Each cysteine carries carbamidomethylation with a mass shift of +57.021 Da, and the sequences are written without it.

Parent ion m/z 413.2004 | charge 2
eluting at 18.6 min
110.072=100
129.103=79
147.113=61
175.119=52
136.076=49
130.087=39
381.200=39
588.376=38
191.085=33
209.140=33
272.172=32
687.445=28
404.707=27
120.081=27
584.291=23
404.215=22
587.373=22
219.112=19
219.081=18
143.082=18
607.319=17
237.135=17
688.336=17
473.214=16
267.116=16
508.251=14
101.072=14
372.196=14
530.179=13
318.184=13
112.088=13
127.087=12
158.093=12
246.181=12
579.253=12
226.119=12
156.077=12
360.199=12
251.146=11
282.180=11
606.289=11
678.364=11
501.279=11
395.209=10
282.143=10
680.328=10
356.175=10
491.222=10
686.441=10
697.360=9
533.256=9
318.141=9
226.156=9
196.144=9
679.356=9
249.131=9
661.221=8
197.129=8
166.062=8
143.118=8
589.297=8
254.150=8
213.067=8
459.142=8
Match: M[Oxidation]AVW[Trp->Kynurenin]GNK [90%]
Modifications: oxidation on M1 and oxidation to kynurenine on W4
Chemical formula: C35H56N10O11S
Calculated monoisotopic mass: 824.3851 Da
Mass error: +1.4 ppm
Explained intensity: 26%
Bonds covered: 4 of 6
Neutral mass: 824.386 Da
Residues the ladder does not order: W4-N6
Assignments:
147.113 y1
508.251 y4
607.319 y5
678.364 y6
219.081 b2
129.103 y1-H2O
130.087 y1-NH3
491.222 y4-NH3
254.150 b3-CH4SO
191.085 a2
381.200 precursor-CH4SO^2

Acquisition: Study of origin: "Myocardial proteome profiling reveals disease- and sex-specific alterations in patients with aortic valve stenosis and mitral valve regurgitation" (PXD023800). Sample from Homo sapiens. Sample conditions: run type: pooled QC; method: Q Exactive HF-X, label-free data-dependent acquisition, unfractionated. Protein cleavage by trypsin. Fragmented using HCD.